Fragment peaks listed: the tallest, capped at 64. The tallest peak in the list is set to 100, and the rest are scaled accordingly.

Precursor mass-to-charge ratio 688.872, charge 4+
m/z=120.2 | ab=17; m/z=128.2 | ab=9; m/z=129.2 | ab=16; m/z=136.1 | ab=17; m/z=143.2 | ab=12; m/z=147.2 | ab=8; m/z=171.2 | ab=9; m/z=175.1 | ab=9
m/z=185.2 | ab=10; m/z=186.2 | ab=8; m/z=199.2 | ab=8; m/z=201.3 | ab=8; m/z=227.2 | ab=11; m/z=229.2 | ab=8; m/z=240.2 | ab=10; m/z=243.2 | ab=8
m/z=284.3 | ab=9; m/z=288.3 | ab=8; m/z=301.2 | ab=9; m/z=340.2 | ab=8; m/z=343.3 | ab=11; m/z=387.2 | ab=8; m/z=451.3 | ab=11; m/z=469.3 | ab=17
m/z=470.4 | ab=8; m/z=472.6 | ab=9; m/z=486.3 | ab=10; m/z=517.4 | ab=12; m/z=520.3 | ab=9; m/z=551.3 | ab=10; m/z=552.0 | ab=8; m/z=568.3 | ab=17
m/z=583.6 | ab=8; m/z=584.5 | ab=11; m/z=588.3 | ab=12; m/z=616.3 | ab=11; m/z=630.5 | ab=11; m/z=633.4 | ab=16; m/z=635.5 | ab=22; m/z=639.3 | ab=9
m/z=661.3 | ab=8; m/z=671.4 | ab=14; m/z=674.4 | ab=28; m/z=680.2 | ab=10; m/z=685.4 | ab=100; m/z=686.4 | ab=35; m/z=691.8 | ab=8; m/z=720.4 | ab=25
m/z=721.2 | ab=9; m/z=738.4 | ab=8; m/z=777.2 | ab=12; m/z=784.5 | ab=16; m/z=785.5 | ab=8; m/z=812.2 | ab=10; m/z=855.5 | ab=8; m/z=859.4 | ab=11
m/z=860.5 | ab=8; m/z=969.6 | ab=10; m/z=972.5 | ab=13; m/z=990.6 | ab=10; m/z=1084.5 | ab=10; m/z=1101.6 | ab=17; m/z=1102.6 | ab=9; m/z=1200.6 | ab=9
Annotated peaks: 136.1 is Y immonium | 175.1 is y1 | 288.3 is y2 | 340.2 is b3-17 | 343.3 is y5^2 | 451.3 is y3 | 588.3 is y4 | 616.3 is b5-17 | 633.4 is b5 | 635.5 is y11^2 | 685.4 is y5 | 686.4 is y5 iso1 | 691.8 is y12^2 | 720.4 is y13^2 | 777.2 is y14^2 | 784.5 is y6 | 785.5 is y6 iso1 | 855.5 is y7 | 859.4 is b7 | 860.5 is b7 iso1 | 969.6 is y8 | 972.5 is b8 | 1084.5 is y9 | 1101.6 is b9 | 1102.6 is b9 iso1 | 1200.6 is b10
First choice: LKDLYPELEVIGINADNAVPHYLR (0.99)
Modifications: none
Theoretical neutral mass: 2751.4596 Da
Intensity explained: 51%
Bonds covered: 17 of 23
Measured neutral mass: 2751.459 Da
Order taken from the database: L1-Y5, P6-E7, N14-A15

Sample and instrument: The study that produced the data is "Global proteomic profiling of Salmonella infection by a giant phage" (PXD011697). The analysed material came from Salmonella phage SPN3US. The sample was digested using trypsin. Instrument | Orbitrap Fusion Lumos. The fragment scans are low resolution (about ±0.5 m/z).